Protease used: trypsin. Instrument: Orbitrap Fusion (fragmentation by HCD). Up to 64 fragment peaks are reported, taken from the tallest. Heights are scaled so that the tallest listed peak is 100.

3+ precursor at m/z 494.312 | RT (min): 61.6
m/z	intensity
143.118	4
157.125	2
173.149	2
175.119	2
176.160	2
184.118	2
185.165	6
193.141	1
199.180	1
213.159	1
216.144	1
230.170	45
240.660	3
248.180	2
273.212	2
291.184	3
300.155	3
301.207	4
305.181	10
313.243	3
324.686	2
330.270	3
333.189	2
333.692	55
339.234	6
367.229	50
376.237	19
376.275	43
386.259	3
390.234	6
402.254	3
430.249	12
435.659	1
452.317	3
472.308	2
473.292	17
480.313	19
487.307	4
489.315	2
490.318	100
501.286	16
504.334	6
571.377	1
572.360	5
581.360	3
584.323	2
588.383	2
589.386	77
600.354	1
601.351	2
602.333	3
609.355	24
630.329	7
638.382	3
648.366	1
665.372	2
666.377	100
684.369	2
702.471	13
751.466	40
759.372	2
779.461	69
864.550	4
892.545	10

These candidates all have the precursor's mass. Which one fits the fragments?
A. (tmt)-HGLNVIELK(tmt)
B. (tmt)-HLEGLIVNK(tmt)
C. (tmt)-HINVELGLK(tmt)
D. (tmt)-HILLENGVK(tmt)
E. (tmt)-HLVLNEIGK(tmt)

It is B, (tmt)-HLEGLIVNK(tmt). Matched b and y fragment ions: 3 for A, 15 for B, 5 for C, 5 for D and 5 for E.

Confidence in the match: 99%
Peaks accounted for: y1 (376.28), y2 (490.32), y3 (589.39), y4 (702.47), b1 (367.23), b1^2+ (184.12), b2 (480.31), b2^2+ (240.66), b3 (609.36), b3^2+ (305.18), b4 (666.38), b4^2+ (333.69), b5 (779.46), b5^2+ (390.23), b6 (892.55), y2-H2O (472.31), y2-NH3 (473.29), y3-H2O (571.38), y3-NH3 (572.36), b4-H2O (648.37), b4-H2O^2+ (324.69), b7-H2O^2+ (487.31), a1 (339.23), a2 (452.32), a3 (581.36), a4 (638.38), a5 (751.47), a6 (864.55), int(IV-CO) (185.17), int(IV) (213.16), int(LEG) (300.16), cleaved tag (230.17)